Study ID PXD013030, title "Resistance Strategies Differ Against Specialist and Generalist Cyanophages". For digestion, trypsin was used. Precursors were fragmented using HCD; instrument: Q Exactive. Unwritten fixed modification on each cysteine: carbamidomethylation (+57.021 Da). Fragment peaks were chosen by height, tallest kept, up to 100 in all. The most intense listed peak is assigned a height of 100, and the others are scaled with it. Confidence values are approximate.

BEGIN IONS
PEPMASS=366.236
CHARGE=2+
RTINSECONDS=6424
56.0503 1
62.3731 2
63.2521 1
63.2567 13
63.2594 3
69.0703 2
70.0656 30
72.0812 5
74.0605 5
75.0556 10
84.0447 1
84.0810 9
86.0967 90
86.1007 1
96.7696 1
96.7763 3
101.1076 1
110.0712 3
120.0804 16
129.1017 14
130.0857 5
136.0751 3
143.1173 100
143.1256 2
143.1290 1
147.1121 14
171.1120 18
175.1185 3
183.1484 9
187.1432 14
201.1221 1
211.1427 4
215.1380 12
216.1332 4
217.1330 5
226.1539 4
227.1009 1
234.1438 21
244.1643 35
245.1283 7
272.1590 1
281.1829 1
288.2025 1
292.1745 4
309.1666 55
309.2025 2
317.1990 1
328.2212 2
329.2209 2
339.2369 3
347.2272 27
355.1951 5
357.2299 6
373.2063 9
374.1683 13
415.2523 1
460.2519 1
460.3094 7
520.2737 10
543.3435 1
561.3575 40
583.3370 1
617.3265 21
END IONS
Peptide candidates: {"GITILSK": "high, 98%"}
PTMs: none; Chemical formula: C33H62N8O10; Calculated monoisotopic mass: 730.4589 Da; Explained intensity: 62%; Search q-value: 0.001; Order taken from the database: G1-I2
Peak identities:
* 147.11 = y1
* 234.14 = y2
* 347.23 = y3
* 460.31 = y4
* 561.36 = y5
* 281.18 = y5^2
* 171.11 = b2
* 272.16 = b3
* 129.10 = y1-H2O
* 130.09 = y1-NH3
* 216.13 = y2-H2O
* 543.34 = y5-H2O
* 143.12 = a2
* 244.16 = a3
* 357.23 = precursor-H2O^2
* 187.14 = internal IT-CO
* 201.12 = internal LS
* 215.14 = internal IT
* 328.22 = internal ITI
* 415.25 = internal TILS
* 74.06 = immonium T
* 84.08 = immonium K-NH3
* 86.10 = immonium L/I
* 101.11 = immonium K